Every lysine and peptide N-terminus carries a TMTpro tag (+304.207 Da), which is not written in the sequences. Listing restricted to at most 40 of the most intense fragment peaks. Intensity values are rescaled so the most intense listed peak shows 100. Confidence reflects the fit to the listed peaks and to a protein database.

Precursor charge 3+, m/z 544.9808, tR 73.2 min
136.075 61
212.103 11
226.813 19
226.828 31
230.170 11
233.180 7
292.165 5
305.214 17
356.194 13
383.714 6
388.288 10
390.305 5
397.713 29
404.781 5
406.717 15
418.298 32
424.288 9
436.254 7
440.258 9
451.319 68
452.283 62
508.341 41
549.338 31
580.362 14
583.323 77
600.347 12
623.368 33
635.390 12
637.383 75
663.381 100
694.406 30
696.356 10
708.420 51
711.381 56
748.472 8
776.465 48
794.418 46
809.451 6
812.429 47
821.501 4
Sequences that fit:
  FMQTLAGEK (confidence 99%)
Calculated monoisotopic mass: 1631.9202 Da
Backbone bonds with an ion: 8 of 8
Source protein: AroE protein (aroE, Q6MMW5)
Taxon: Bdellovibrio bacteriovorus
Neutral mass: 1631.921 Da
Peak annotations: 583.32 b2, 637.38 y3, 451.32 y1, 452.28 b1, 711.38 b3, 708.42 y4, 812.43 b4, 794.42 b4-H2O, 305.21 tag ion, 580.36 y2, 424.29 a1, 821.50 y5

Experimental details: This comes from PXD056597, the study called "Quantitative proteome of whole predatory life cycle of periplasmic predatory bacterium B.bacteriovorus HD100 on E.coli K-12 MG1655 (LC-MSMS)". The sample derives from Bdellovibrio bacteriovorus HD100. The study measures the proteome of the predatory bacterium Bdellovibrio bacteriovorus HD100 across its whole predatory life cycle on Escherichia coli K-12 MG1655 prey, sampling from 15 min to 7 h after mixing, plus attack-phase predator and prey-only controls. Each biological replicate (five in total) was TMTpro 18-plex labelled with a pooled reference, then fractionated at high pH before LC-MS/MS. The sample: strain: HD100 and K-12 MG1655; material: cell pellet; genotype: wild type; medium: Ca/HEPES buffer. Peptides were generated by digestion with trypsin. Instrument = Orbitrap Fusion Lumos.